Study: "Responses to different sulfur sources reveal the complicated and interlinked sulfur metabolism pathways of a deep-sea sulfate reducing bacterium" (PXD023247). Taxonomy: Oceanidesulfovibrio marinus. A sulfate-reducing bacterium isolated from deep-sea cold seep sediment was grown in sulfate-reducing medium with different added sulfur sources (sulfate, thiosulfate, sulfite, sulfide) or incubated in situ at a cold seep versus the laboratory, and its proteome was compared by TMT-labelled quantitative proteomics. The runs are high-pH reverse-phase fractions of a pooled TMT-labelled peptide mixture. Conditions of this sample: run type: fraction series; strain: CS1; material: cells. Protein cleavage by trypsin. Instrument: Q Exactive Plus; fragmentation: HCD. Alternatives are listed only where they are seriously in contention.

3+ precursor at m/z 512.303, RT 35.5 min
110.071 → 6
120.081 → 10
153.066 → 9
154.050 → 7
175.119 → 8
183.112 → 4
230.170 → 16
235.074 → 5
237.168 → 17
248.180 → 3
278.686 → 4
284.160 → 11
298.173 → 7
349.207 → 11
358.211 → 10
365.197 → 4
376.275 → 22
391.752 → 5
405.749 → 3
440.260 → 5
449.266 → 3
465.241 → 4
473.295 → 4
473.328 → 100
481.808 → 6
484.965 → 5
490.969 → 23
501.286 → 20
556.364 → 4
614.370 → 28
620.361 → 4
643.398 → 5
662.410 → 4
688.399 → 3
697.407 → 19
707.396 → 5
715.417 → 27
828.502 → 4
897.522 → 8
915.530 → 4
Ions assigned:
mz,ion
376.28,y1+ +K[+229.1629]
473.33,y2+ +P
237.17,y2++
620.36,y3+ +M[+15.9949]
707.40,y4+ +S
501.29,b3+ +[+229.1629]-DGV
614.37,b4+ +L
715.42,b5+ +T
828.50,b6+ +L
915.53,b7+ +S
556.36,y3-CH4SO+
643.40,y4-CH4SO+
697.41,b5-H2O+
897.52,b7-H2O+
473.30,a3+
490.97,p-CH4SO+++
235.07,int(SM[+15.9949])
230.17,intact tag
Match: [+229.1629]-DGVLTLSM[+15.9949]PK[+229.1629] (confidence 99%)
Calculated mass: 1533.8842 Da; Share of listed intensity explained: 70%; Backbone bonds with an ion: 7 of 9; Protein match: Hsp20/alpha crystallin family protein (DQK91_00595, A0A6P1ZPM8); Protein's organism: Oceanidesulfovibrio marinus; Neutral mass: 1533.887 Da; Order taken from the database: D1-V3